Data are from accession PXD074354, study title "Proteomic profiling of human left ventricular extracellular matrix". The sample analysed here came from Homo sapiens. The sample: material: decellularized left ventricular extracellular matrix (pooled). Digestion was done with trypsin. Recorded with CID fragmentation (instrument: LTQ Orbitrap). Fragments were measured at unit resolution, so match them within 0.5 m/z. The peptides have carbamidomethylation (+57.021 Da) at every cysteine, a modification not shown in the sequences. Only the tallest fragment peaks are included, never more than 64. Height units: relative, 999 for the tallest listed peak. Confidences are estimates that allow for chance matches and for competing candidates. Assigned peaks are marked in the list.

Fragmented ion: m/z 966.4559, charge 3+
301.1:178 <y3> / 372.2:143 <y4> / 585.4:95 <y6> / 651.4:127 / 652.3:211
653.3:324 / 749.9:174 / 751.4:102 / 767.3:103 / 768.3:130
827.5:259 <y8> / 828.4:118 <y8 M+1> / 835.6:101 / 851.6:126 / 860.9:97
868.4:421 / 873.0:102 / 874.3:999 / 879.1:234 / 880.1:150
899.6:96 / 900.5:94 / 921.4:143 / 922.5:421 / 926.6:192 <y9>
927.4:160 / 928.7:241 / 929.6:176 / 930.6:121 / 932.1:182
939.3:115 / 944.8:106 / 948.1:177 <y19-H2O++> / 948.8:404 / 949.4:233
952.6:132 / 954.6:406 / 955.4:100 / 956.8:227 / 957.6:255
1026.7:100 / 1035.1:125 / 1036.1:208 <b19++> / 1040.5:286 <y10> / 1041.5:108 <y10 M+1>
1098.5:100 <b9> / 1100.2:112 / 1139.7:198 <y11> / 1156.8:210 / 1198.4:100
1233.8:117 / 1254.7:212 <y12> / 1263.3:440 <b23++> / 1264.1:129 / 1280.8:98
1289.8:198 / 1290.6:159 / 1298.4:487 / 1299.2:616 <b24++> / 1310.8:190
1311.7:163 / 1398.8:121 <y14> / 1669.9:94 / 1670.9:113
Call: N[Deamidated]HKEEMSQLTGQN[Deamidated]SGDVNVEINVAPGK, speculative, 25%; else NHKEEMSQ[Deamidated]LTGQN[Deamidated]SGDVNVEINVAPGK, speculative, 25%; else N[Deamidated]HKEEMSQLTGQ[Deamidated]NSGDVNVEINVAPGK, speculative, 15%; else NHKEEMSQ[Deamidated]LTGQ[Deamidated]NSGDVNVEINVAPGK, speculative, 15%